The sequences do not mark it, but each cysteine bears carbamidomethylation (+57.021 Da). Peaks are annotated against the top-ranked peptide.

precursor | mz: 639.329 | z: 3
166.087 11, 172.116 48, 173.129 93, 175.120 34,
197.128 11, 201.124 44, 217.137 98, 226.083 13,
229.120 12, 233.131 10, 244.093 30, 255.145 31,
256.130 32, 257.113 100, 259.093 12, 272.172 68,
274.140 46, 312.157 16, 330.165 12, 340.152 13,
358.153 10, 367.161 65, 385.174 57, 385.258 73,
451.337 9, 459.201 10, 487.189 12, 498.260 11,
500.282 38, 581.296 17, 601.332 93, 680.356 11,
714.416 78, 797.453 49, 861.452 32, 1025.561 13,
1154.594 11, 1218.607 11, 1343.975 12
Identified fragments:
mz,ion
257.113,b2
601.332,y5
173.129,int(TV-CO)
714.416,y6
385.258,y3
272.172,y2
367.161,b3-H2O
385.174,b3
797.453,y7-CH4SO
201.124,int(TV)
500.282,y4
175.120,y1
861.452,y7
255.145,y2-NH3
244.093,int(DQ)
581.296,b5-H2O
312.157,int(TVE-H2O)
1025.561,y9-CH4SO
229.120,a2
330.165,int(TVE)
259.093,int(EE)
498.260,b4
1218.607,y10
Call: [Formyl]-LDQITVEEVM[Oxidation]LTDIPR (confidence 85%)
Modifications: formylation on the N-terminus and oxidation on M10
Formula: C82H138N20O30S
Calculated mass: 1914.9608 Da
Share of listed intensity explained: 73%
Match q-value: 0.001
Source protein: Cyclic di-AMP receptor B (darB, O31698)
Protein positions: 81-96
Organism: Bacillus subtilis
Neutral mass: 1914.965 Da
Stretches of unproven order: L1-D2, T5-V6, E7-V9

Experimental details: Source species: Bacillus subtilis subsp. subtilis str. 168. Sample conditions: strain: 168; material: affinity pull-down eluate; extract: SDS-PAGE gel band, in-gel trypsin digest. Enzyme: trypsin. Fragmentation type: HCD.